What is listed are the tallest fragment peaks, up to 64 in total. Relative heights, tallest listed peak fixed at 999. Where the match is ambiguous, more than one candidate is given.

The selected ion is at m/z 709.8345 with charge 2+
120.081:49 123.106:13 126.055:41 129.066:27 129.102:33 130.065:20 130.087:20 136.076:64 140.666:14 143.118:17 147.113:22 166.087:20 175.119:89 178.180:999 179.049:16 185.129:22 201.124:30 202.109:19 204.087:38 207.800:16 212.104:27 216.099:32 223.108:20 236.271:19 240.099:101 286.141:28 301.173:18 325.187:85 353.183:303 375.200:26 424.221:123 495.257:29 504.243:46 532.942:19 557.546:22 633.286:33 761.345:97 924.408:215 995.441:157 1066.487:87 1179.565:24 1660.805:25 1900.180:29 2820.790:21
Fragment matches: y_1 +R 175.119, y_3 +AE 375.200, y_4 +E 504.243, y_5 +E 633.286, y_6 +Q 761.345, y_7 +Y 924.408, y_8 +A 995.441, y_9 +A 1066.487, y_10 +L 1179.565, b_2 +[-17.0265]-QQ 240.099, b_3 +L 353.183, b_4 +A 424.221, b_5 +A 495.257, a_2 212.104, a_3 325.187, internal LA 185.129, imm Y 136.076
Matches:
- [-17.0265]-QQLAAYQEEAER	secure
Modified residues: cyclisation to pyroglutamate on the N-terminus
Chemical formula: C60H91N17O23
Calculated mass: 1417.6474 Da
Mass error: +5.0 ppm

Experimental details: Experimental condition: organism: Mus musculus; material: brain; treatment: fucosidase. Proteins were subjected to digestion with trypsin. Acquired on Orbitrap Fusion Lumos with HCD.